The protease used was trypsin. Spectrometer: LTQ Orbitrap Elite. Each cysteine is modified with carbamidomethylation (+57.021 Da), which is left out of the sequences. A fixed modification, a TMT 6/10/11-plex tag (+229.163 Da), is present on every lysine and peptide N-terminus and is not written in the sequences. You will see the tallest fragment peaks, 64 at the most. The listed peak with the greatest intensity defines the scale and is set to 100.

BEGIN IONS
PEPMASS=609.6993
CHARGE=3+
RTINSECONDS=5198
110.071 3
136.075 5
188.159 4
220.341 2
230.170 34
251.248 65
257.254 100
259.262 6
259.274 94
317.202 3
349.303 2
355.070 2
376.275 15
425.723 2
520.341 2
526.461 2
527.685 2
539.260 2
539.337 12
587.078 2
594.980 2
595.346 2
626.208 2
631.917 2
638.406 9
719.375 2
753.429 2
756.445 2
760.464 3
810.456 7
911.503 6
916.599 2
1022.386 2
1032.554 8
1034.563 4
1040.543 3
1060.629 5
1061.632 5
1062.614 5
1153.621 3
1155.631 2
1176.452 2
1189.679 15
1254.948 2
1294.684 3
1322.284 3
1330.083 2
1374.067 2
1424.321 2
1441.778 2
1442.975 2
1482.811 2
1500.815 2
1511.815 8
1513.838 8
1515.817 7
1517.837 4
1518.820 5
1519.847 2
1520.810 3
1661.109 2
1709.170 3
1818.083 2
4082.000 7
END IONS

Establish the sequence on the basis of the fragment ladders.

The neutral mass calculated from the precursor m/z 609.6993 and charge 3+ is 1826.076 Da.

Start at 19.018 (water plus a proton) and follow the y series from the C-terminus:
y1 376.275: +357.257 = K(+229.16)
y2 539.337: +163.062 = Y
y3 638.406: +99.069 = V
y4 753.429: +115.023 = D
y5 810.456: +57.027 = G
y6 911.503: +101.047 = T
y7 1040.543: +129.040 = E
y8 1153.621: +113.078 = L/I
Interval from the last y ion to the full peptide (MH+): 673.46 = perhaps K(+229.16) + S, after taking off the terminal +229.16 (order unknown)

b ions, from the N-terminus, starting at a proton (1.007):
b1 317.202: +316.195 = S with the terminal +229.16
b? 1189.679: +872.477 = residues left unassigned
Spacing between the final b ion and MH+ minus water: 619.39 = residues left unassigned

b 317.202 plus y 1153.621 differs from the neutral mass plus two protons by 357.27 = K(+229.16)

With a calculated mass of 1826.076 Da, SKLETGDVYK is the matched peptide. These steps cannot tell L from I.

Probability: 99%
Annotation: {"immonium Y": 136.075, "intact tag": 230.170, "b1": 317.202, "y1": 376.275, "y2": 539.337, "b7 2+": 595.346, "y3": 638.406, "y4": 753.429, "y5": 810.456, "y6": 911.503, "y7": 1040.543, "y8": 1153.621, "b7": 1189.679}